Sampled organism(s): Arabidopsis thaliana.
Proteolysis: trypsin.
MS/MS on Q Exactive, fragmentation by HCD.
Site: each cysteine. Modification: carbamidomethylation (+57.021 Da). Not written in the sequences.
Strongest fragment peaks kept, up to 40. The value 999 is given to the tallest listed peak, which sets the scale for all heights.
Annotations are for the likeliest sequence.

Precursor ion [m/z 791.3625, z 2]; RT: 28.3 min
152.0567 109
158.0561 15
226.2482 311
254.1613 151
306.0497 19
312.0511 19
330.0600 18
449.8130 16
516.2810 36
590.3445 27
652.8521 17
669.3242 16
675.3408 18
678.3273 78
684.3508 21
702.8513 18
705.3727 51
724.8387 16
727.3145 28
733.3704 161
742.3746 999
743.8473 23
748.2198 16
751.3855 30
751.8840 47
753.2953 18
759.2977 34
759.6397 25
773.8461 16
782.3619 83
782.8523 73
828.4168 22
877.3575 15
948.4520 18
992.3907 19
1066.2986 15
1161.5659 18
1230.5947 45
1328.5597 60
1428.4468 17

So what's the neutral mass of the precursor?
The calculation (m/z − 1.00728) × 2 returns 1580.710 Da.

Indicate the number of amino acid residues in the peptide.
A total of 13 residues.

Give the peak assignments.
590.3445  y4
705.3727  y5
948.4520  y8
1161.5659  y10
1328.5597  y11
254.1613  b2
877.3575  b8
992.3907  b9
1230.5947  y11-H3PO4
669.3242  b12-H3PO4²⁺
742.3746  precursor-H3PO4²⁺
782.3619  precursor-H2O²⁺
782.8523  precursor-NH3²⁺

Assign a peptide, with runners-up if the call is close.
{"RPS[Phospho]NVAGDDRWTK": "firm, 98%"}

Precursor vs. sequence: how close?
Error in ppm: +0.5 (calculated m/z 791.3621).